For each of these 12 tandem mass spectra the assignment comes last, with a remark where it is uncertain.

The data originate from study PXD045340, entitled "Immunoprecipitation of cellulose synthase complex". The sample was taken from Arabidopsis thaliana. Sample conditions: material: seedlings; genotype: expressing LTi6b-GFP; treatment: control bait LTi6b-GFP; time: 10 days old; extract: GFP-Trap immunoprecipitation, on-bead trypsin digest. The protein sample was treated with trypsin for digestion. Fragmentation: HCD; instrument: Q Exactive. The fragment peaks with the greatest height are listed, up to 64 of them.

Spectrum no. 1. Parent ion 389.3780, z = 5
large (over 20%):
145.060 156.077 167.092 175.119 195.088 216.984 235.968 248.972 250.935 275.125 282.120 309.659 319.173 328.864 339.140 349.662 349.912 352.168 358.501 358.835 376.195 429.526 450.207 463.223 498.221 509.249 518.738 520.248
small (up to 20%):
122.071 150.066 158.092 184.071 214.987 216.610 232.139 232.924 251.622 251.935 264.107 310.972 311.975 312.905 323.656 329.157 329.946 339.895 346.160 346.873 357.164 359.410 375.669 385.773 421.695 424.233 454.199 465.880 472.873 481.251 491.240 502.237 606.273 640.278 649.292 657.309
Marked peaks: int(GS) at 145.060; y1-NH3 at 158.092; a2 at 167.092; y1 at 175.119; b2 at 195.088; y2 at 232.139; y6-H2O^2 at 251.622; b3-H2O at 264.107; b3 at 282.120; y3 at 319.173; b7^2 at 323.656; y7^2 at 329.157; b4 at 339.140; y10^3 at 346.160; y4 at 376.195; prec-H2O^5 at 385.773; y9^2 at 421.695; b13^3 at 429.526; b10^2 at 454.199; y5 at 463.223; a6 at 481.251; b6-H2O at 491.240; y6-H2O at 502.237; b6 at 509.249; y10^2 at 518.738; y6 at 520.248; y7-NH3 at 640.278; y13^2 at 649.292; y7 at 657.309
Peptide matches: {"HGSGLGHSSSH[+57.0215]GQHGSGSGR": 0.60}
Measured neutral mass: 1941.854 Da

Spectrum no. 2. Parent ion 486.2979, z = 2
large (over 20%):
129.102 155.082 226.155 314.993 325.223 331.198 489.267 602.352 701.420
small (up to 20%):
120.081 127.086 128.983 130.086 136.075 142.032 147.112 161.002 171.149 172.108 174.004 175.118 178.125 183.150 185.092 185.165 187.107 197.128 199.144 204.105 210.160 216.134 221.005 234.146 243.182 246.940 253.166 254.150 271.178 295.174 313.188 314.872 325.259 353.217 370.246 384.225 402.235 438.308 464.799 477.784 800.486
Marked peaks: y1-H2O at 129.102; y1-NH3 at 130.086; y1 at 147.112; int(VV-CO) at 171.149; b1 at 172.108; int(PS) at 185.092; int(VV) at 199.144; y2-H2O at 216.134; y2 at 234.146; a2 at 243.182; b2-H2O at 253.166; b2-NH3 at 254.150; b2 at 271.178; y3-H2O at 313.188; y3 at 331.198; b3-NH3 at 353.217; b3 at 370.246; y4-H2O at 384.225; y4 at 402.235; prec-NH3^2 at 477.784; y5 at 489.267; y6 at 602.352; y7 at 701.420; y8 at 800.486
Peptide matches: {"[+43.0058]-KVVISAPSK": 0.90}
Calculated mass: 970.5811 Da | Explained intensity: 64% | Measured neutral mass: 970.581 Da

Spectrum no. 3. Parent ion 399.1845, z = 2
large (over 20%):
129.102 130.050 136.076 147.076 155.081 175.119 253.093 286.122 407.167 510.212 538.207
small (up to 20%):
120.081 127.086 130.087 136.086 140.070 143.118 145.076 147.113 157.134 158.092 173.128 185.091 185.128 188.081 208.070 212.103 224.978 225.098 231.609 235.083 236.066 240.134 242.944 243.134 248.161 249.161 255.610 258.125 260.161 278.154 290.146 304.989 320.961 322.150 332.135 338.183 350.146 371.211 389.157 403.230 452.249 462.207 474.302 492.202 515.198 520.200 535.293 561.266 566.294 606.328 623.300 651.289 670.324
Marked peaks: int(PG-CO) at 127.086; y1-NH3 at 130.050; y1 at 147.076; int(PG) at 155.081; a2 at 225.098; b2-H2O at 235.083; y2-NH3 at 243.134; b2 at 253.093; y2 at 260.161; int(PGM) at 286.122; a3 at 322.150; b3-H2O at 332.135; b3 at 350.146; b4-H2O at 389.157; b4 at 407.167; a5 at 510.212; b5-H2O at 520.200; b5 at 538.207; a6 at 623.300; b6 at 651.289
Peptide matches: {"DHPGMIQ": 0.95}
Calculated mass: 796.3538 Da | Explained intensity: 61% | Measured neutral mass: 796.354 Da

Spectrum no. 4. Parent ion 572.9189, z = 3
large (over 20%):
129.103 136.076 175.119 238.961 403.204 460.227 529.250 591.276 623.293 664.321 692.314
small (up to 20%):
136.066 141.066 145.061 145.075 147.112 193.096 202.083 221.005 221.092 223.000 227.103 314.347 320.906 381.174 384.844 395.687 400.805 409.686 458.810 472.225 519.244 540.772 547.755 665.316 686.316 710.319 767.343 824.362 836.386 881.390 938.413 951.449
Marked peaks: Y immonium at 136.076; int(SG) at 145.061; y1 at 175.119; int(GY-CO) at 193.096; int(SGG) at 202.083; int(GY) at 221.092; b9-H2O^2 at 381.174; y5 at 403.204; b10-H2O^2 at 409.686; y6 at 460.227; b6 at 472.225; b7 at 529.250; y7 at 623.293; a8 at 664.321; b8 at 692.314; y8 at 710.319; y9 at 767.343; y10 at 824.362; y11 at 881.390; y12 at 938.413
Peptide matches: {"RSGGGGGYSGGGGSYGGGGGR": 0.99}
Calculated mass: 1715.7360 Da | Explained intensity: 67% | Measured neutral mass: 1715.735 Da

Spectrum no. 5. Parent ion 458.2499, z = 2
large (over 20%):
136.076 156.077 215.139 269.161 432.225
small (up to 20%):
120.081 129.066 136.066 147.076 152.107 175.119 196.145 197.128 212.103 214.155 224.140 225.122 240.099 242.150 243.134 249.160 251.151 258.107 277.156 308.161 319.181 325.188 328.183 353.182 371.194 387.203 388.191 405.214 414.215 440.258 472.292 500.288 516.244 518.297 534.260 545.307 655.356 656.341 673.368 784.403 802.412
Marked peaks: Y immonium at 136.076; y1 at 156.077; int(QI-CO) at 214.155; a2 at 215.139; b2-H2O at 225.122; int(EQ-H2O) at 240.099; int(QI) at 242.150; b2 at 243.134; int(IY-CO) at 249.160; y2-H2O at 251.151; int(EQ) at 258.107; y2 at 269.161; int(IY) at 277.156; b3-H2O at 353.182; b3 at 371.194; int(QIY) at 405.214; y3-H2O at 414.215; y3 at 432.225; int(QIYL) at 518.297; int(EQIY) at 534.260; y4 at 545.307; y5-NH3 at 656.341; y5 at 673.368; y6-H2O at 784.403; y6 at 802.412
Peptide matches: {"IEQIYLH": 0.70, "LEQIYLH": 0.30}
Mass alone cannot separate the I and L versions.
Measured neutral mass: 914.485 Da

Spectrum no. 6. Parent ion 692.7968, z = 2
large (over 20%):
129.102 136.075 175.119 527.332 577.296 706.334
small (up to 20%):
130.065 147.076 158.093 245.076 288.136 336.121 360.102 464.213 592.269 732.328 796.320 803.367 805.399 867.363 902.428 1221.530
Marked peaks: Y immonium at 136.075; y1-NH3 at 158.093; y1 at 175.119; int(DE) at 245.076; b3 at 336.121; int(DED) at 360.102; y4 at 464.213; y5 at 577.296; y6 at 706.334; y7 at 805.399; y8-H2O at 902.428; y11 at 1221.530
Peptide matches: {"YGDEDVEISSDR": 0.99}
Calculated mass: 1383.5790 Da | Explained intensity: 67% | Measured neutral mass: 1383.579 Da

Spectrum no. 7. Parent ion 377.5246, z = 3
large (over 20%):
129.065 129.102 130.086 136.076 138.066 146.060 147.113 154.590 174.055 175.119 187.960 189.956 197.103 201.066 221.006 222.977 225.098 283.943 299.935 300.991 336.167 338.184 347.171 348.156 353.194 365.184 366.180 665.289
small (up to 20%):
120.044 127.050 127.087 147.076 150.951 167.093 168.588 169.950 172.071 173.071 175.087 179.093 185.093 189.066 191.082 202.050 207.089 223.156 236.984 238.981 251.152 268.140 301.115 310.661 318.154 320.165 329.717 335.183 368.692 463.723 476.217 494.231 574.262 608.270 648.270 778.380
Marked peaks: y1-H2O at 129.102; y1-NH3 at 130.086; y1 at 147.113; b3-NH3^2 at 168.588; int(GNE) at 301.115; b6-NH3^2 at 310.661; b3-H2O at 335.183; b3-NH3 at 336.167; int(SHL) at 338.184; y2-H2O at 347.171; y2-NH3 at 348.156; b3 at 353.194; y2 at 365.184; y3-H2O at 476.217; y3 at 494.231; y4 at 608.270; y5-NH3 at 648.270; y5 at 665.289; y6 at 778.380
Peptide matches: {"KSHLGNEW[+31.9898]K": 0.90}
Calculated mass: 1129.5516 Da | Explained intensity: 36% | Protein: Small ribosomal subunit protein uS12y (RPS23B, P49201) | Protein positions: 29-37 | Measured neutral mass: 1129.552 Da

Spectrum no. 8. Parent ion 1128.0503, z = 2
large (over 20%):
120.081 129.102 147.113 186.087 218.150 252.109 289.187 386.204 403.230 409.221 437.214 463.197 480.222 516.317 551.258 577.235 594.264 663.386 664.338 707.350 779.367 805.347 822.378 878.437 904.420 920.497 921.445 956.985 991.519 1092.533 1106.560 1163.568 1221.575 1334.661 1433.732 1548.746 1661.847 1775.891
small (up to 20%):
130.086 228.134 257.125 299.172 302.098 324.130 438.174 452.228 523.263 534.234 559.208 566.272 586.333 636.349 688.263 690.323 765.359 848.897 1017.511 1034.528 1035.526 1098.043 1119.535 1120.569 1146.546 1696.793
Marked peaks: y1-H2O at 129.102; y1-NH3 at 130.086; y1 at 147.113; b2 at 228.134; y4-NH3 at 577.235; y4 at 594.264; y5-NH3 at 690.323; y5 at 707.350; y6-NH3 at 805.347; y6 at 822.378; y7-NH3 at 904.420; y7 at 921.445; b11 at 1119.535; b13 at 1334.661; b14 at 1433.732; b15 at 1548.746; b16 at 1661.847
Peptide matches: {"LNLSSTAMDSVSKVDLE[+57.0215]NM[+15.9949]K": 0.40}
Measured neutral mass: 2254.086 Da

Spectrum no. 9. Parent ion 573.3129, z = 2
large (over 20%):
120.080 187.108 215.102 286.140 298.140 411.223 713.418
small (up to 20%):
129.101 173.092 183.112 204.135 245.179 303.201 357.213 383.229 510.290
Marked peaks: F immonium at 120.080; y1-H2O at 129.101; a2 at 187.108; y2 at 204.135; b2 at 215.102; b3 at 286.140; int(PAE) at 298.140; y3 at 303.201; y7^2 at 357.213; int(PAEI) at 411.223; int(PAEIV) at 510.290; y7 at 713.418
Peptide matches: {"DVAFPAEIVGK": 0.99}
Calculated mass: 1144.6128 Da | Explained intensity: 91% | Measured neutral mass: 1144.611 Da

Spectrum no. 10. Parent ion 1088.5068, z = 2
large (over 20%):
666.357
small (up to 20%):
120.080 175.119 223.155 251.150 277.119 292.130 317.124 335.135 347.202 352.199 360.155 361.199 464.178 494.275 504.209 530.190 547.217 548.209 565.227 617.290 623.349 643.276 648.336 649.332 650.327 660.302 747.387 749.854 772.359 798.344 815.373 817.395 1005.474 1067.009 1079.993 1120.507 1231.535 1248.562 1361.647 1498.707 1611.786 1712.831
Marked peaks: F immonium at 120.080; y1 at 175.119; int(IH-CO) at 223.155; int(IH) at 251.150; int(FE) at 277.119; b3-H2O at 317.124; b3 at 335.135; y3 at 347.202; int(TIH) at 352.199; b4 at 464.178; y4 at 494.275; b5-H2O at 547.217; b5 at 565.227; b6-H2O at 660.302; y13^2 at 749.854; b7 at 815.373; y7 at 817.395; y9 at 1005.474; prec-NH3^2 at 1079.993; y10 at 1120.507; y11-NH3 at 1231.535; y11 at 1248.562; y12 at 1361.647; y13 at 1498.707; y14 at 1611.786; y15 at 1712.831
Peptide matches: {"[+43.0058]-GSFETIHIQDSTGHEFATR": 0.80}
Measured neutral mass: 2174.999 Da

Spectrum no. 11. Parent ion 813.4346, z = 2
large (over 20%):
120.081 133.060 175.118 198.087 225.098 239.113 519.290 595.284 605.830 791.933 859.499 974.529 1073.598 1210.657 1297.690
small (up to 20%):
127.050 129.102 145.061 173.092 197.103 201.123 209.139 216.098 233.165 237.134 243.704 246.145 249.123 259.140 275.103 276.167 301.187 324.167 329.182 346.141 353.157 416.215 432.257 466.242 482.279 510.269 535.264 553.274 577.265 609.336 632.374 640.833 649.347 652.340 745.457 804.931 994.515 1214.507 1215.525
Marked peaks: b1 at 145.061; y1 at 175.118; int(SH-CO) at 197.103; b2-H2O at 198.087; int(LS) at 201.123; int(HV-CO) at 209.139; b2 at 216.098; int(SH) at 225.098; int(HV) at 237.134; y2-NH3 at 259.140; y2 at 276.167; a3 at 301.187; int(SHV) at 324.167; b3 at 329.182; b4 at 416.215; y4 at 432.257; y5 at 519.290; b5-H2O at 535.264; b5 at 553.274; y11^2 at 605.830; y6 at 632.374; y12-NH3^2 at 640.833; y12^2 at 649.347; b6 at 652.340; y7 at 745.457; y8 at 859.499; y9 at 974.529; y10 at 1073.598; y11 at 1210.657; y12 at 1297.690
Peptide matches: {"[+43.0058]-TALSHVDNLISGVTR": 0.90}
Calculated mass: 1624.8533 Da | Explained intensity: 67% | Measured neutral mass: 1624.855 Da

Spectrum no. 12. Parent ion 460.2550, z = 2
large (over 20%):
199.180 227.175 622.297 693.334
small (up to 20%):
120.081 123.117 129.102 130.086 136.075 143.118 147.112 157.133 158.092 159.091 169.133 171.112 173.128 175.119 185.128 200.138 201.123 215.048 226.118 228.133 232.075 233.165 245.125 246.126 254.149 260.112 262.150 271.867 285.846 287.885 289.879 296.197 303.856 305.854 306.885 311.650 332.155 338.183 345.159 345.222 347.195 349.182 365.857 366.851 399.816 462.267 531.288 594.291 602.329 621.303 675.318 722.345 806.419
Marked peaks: int(LA-CO) at 157.133; y1-NH3 at 158.092; int(IS-CO) at 173.128; y1 at 175.119; int(LA) at 185.128; a2 at 199.180; int(IS) at 201.123; b2 at 227.175; int(AC[+57.0215]) at 232.075; y2-NH3 at 245.125; y2 at 262.150; y5^2 at 311.650; y3-NH3 at 332.155; int(LAC[+57.0215]) at 345.159; y3 at 349.182; y4 at 462.267; y5 at 622.297; y6-H2O at 675.318; y6 at 693.334; y7 at 806.419
Peptide matches: {"LLAC[+57.0215]ISSR": 0.99}
Calculated mass: 918.4957 Da | Explained intensity: 69% | Measured neutral mass: 918.495 Da